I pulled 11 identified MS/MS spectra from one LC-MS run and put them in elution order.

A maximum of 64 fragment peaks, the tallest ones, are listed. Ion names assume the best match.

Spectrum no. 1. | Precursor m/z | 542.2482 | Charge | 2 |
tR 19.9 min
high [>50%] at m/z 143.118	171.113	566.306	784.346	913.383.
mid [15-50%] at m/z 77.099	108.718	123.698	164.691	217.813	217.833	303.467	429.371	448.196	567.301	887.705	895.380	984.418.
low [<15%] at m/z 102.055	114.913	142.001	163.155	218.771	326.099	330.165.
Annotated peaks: 566.306 -> y5 | 171.113 -> b2 | 913.383 -> y8 | 143.118 -> a2 | 784.346 -> y7 | 984.418 -> y9 | 895.380 -> y8-18 | 448.196 -> y8-18(2+) | 102.055 -> immonium E
Top hit: VAEGC[+58.0055]PGHQK, fairly high, 90%

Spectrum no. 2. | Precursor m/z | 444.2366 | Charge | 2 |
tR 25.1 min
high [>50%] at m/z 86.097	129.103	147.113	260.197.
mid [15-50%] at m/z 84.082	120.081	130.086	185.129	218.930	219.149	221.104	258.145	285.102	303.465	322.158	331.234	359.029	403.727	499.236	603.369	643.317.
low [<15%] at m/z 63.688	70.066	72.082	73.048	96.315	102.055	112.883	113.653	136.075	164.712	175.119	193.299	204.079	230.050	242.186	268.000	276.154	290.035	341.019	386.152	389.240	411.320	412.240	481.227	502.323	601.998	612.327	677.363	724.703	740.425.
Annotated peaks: 147.113 -> y1 | 129.103 -> y1-18 | 86.097 -> immonium L/I | 221.104 -> b2-64 | 603.369 -> y5 | 84.082 -> immonium K-17 | 285.102 -> b2 | 130.086 -> y1-17 | 258.145 -> y2-18 | 499.236 -> b4 | 481.227 -> b4-18 | 102.055 -> immonium E | 412.240 -> precursor-64(2+) | 502.323 -> y4 | 386.152 -> b3 | 740.425 -> y6 | 677.363 -> b6-64 | 389.240 -> y3 | 276.154 -> y2 | 612.327 -> b5
Top hit: M[Oxidation]HTLLEK, high, 99%

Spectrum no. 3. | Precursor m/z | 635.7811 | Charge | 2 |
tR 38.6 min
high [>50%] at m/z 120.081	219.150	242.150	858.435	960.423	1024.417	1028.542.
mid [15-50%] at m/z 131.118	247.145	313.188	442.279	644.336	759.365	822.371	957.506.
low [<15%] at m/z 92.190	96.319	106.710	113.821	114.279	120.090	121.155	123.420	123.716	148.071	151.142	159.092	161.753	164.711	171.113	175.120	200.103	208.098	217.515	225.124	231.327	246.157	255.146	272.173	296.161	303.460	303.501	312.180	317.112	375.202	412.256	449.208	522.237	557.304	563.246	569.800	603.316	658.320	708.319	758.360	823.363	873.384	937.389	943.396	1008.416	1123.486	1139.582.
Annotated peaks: 219.150 -> a2 | 960.423 -> y8-64 | 1024.417 -> y8 | 120.081 -> immonium F | 247.145 -> b2 | 822.371 -> y6 | 758.360 -> y6-64 | 937.389 -> y7 | 175.120 -> y1 | 246.157 -> y2 | 708.319 -> y5 | 873.384 -> y7-64 | 159.092 -> immonium W | 522.237 -> y4 | 375.202 -> y3 | 1123.486 -> y9 | 563.246 -> b5 | 317.112 -> int SDN | 449.208 -> b4
Top hit: FVSDNWM[Oxidation]EAR, high, 99%
Probably mixed in: IQAVVDSDAVPR, 2+, precursor 635.34. Ions: 242.150 -> b2 | 272.173 -> y2 | 313.188 -> b3 | 412.256 -> b4 | 442.279 -> y4 | 557.304 -> y5 | 644.336 -> y6 | 759.365 -> y7 | 858.435 -> y8 | 957.506 -> y9 | 1028.542 -> y10

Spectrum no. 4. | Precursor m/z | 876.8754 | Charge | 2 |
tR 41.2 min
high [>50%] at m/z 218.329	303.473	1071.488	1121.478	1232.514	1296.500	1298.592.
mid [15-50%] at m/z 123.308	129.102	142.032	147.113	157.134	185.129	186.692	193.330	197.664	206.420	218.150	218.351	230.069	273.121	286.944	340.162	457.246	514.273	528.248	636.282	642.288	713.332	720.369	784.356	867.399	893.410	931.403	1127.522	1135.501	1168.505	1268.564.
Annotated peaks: 1232.514 -> y11-64 | 1296.500 -> y11 | 1071.488 -> y10-64 | 931.403 -> y8 | 784.356 -> y7 | 1135.501 -> y10 | 713.332 -> y6 | 157.134 -> a2 | 273.121 -> int SGQ | 218.150 -> y2 | 642.288 -> y5 | 129.102 -> y1-18 | 147.113 -> y1 | 528.248 -> y4 | 867.399 -> y8-64 | 720.369 -> y7-64 | 185.129 -> b2 | 457.246 -> b5
Top hit: ALSGQC[+58.0055]GFM[+15.9949]AANM[+15.9949]YAK, fairly high, 90%

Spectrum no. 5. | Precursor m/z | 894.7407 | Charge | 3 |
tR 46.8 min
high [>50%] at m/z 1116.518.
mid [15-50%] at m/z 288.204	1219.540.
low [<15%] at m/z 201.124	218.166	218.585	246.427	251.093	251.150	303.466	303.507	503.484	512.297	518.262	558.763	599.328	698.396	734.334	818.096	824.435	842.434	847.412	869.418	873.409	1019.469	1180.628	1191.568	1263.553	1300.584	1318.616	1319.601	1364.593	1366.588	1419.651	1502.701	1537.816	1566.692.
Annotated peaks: 1116.518 -> y10 | 1219.540 -> b11 | 288.204 -> y2 | 698.396 -> b6 | 1318.616 -> b12 | 558.763 -> y10(2+) | 734.334 -> y6 | 1364.593 -> y12 | 847.412 -> y7 | 1566.692 -> b14 | 873.409 -> precursor-64(3+) | 512.297 -> b4 | 1263.553 -> y11 | 1019.469 -> y9 | 1300.584 -> b12-18 | 1419.651 -> b13 | 599.328 -> b5 | 1502.701 -> b14-64 | 518.262 -> y4 | 824.435 -> b8-18 | 201.124 -> int IS
Top hit: RNQISVGSC[+58.0055]SEVTM[+15.9949]PGDITDDDLR, fairly high, 90%

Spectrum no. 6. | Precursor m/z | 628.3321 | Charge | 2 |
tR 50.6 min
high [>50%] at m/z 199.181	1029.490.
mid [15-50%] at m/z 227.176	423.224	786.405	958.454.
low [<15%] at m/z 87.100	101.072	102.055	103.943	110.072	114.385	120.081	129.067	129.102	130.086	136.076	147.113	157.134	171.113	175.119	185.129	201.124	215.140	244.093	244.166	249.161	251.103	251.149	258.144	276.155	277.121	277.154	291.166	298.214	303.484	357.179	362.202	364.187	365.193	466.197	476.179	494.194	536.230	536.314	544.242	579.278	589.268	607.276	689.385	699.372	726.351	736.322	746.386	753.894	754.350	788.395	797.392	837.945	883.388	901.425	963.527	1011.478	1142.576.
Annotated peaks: 199.181 -> a2 | 1029.490 -> y9 | 227.176 -> b2 | 958.454 -> y8 | 423.224 -> y3 | 786.405 -> y6 | 536.314 -> y4 | 147.113 -> y1 | 136.076 -> immonium Y | 120.081 -> immonium F | 901.425 -> y7 | 1142.576 -> y10 | 129.102 -> y1-18 | 276.155 -> y2 | 185.129 -> int LA | 249.161 -> int YL-28 | 157.134 -> int LA-28 | 699.372 -> y5 | 130.086 -> y1-17 | 1011.478 -> y9-18 | 101.072 -> int AG-28 | 258.144 -> y2-18 | 364.187 -> int SYL | 298.214 -> b3 | 244.093 -> int AGD | 357.179 -> int LAGD | 277.154 -> int YL | 129.067 -> int AG | 251.103 -> int SY | 102.055 -> immonium E | 277.121 -> int FE
Top hit: LLAGDSYLFEK, high, 99%

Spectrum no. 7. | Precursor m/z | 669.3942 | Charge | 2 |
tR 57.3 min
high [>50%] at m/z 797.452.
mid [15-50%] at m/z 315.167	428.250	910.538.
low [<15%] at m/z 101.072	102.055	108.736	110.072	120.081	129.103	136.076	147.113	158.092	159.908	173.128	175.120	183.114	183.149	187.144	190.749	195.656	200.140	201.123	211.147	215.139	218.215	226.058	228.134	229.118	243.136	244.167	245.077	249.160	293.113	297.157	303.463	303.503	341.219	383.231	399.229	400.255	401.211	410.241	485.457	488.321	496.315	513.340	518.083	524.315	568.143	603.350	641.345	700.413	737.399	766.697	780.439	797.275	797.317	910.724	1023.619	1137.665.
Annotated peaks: 797.452 -> y7 | 315.167 -> b3 | 910.538 -> y8 | 428.250 -> b4 | 400.255 -> a4 | 488.321 -> y4 | 173.128 -> a2 | 201.123 -> b2 | 200.140 -> int LN-28 | 228.134 -> int LN | 399.229 -> y7(2+) | 1023.619 -> y9 | 175.120 -> y1 | 410.241 -> b4-18 | 187.144 -> int LT-28 | 341.219 -> int LNI | 603.350 -> y5 | 1137.665 -> y10 | 215.139 -> int LT | 183.114 -> b2-18 | 297.157 -> b3-18 | 158.092 -> y1-17
Top hit: SLNILPPDVLTR, high, 99%

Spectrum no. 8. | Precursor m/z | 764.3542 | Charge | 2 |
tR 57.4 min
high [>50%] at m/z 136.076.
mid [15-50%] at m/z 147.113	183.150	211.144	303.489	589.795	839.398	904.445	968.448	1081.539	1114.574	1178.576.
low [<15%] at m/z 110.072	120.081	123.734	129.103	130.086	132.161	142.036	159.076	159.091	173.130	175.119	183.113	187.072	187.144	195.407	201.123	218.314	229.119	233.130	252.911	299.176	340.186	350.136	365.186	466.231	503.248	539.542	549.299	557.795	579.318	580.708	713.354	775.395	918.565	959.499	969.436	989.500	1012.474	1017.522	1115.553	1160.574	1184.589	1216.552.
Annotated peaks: 136.076 -> immonium Y | 1178.576 -> y10 | 968.448 -> y8 | 183.150 -> int PL-28 | 589.795 -> y10(2+) | 839.398 -> y7 | 1081.539 -> y9 | 904.445 -> y8-64 | 147.113 -> y1 | 211.144 -> int PL | 579.318 -> y5 | 129.103 -> y1-18 | 340.186 -> int PLE | 466.231 -> y4 | 187.072 -> b2 | 350.136 -> b3 | 1160.574 -> y10-18 | 365.186 -> y3 | 201.123 -> y2-17 | 159.076 -> a2 | 557.795 -> y10-64(2+) | 713.354 -> int PLEC[+58.0055]VL | 130.086 -> y1-17 | 503.248 -> int EYPL
Top hit: GEYPLEC[+58.0055]VLTM[+15.9949]AK, fairly high, 90%

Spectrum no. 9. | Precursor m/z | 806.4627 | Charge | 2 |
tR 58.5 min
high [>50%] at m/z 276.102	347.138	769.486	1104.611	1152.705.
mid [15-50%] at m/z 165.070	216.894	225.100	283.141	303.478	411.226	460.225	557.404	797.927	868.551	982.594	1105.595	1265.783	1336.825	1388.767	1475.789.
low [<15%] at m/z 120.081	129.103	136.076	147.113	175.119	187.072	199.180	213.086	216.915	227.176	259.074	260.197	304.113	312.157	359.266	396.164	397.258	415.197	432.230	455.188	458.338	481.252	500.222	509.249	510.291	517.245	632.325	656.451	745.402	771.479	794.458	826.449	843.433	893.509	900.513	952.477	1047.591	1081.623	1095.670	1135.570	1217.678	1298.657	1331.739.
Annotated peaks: 347.138 -> b3 | 1152.705 -> y11 | 276.102 -> b2 | 769.486 -> y7 | 1265.783 -> y12 | 982.594 -> y9 | 1336.825 -> y13 | 411.226 -> int VPDV | 460.225 -> b4 | 868.551 -> y8 | 283.141 -> b3-64 | 557.404 -> y5 | 510.291 -> int PDVVV | 432.230 -> a4 | 1095.670 -> y10 | 260.197 -> y2 | 259.074 -> b2-17 | 843.433 -> b8 | 147.113 -> y1 | 312.157 -> int VPD | 359.266 -> y3 | 458.338 -> y4 | 129.103 -> y1-18 | 517.245 -> b5 | 213.086 -> int PD | 500.222 -> b5-17
Top hit: M[Oxidation]QAIGLNVPDVVVLK, high, 99%
Probably mixed in: HSGNIGFEDILAIAR, 2+, precursor 806.93. Ions: 175.119 -> y1 | 225.100 -> b2 | 396.164 -> b4 | 509.249 -> b5 | 656.451 -> y6 | 900.513 -> y8 | 1047.591 -> y9 | 1104.611 -> y10 | 1331.739 -> y12 | 1475.789 -> y14

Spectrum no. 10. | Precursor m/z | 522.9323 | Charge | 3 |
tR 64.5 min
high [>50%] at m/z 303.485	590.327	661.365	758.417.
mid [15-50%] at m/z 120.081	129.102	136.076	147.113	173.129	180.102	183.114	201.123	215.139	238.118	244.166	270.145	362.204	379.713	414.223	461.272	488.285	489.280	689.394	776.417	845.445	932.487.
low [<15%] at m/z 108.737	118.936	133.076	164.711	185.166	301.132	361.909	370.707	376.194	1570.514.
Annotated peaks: 120.081 -> immonium F | 147.113 -> y1 | 461.272 -> y5 | 362.204 -> y4 | 776.417 -> y8 | 129.102 -> y1-18 | 301.132 -> b2
Top hit: NWETFISDIVGASK, fairly high, 90%
Probably mixed in: LSSPATLNSR, 2+, precursor 523.29. Ions: 201.123 -> b2 | 376.194 -> y3 | 489.280 -> y4 | 590.327 -> y5 | 661.365 -> y6 | 758.417 -> y7 | 845.445 -> y8 | 932.487 -> y9

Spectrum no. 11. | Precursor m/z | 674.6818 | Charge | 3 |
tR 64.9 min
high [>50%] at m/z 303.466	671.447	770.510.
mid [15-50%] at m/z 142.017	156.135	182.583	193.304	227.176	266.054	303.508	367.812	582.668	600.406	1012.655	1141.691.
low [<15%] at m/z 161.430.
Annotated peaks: 671.447 -> y6 | 770.510 -> y7 | 1012.655 -> y9 | 600.406 -> y5 | 1141.691 -> y10 | 227.176 -> int LL
Top hit: SDTDEFSVEELVAQLLVK, fairly high, 90%

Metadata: This one is from Drosophila melanogaster. Conditions of this sample: material: cultured cells; medium: Schneider's Drosophila medium; time: 48 h. For digestion, trypsin was used. Run on Q Exactive HF, fragmented with HCD.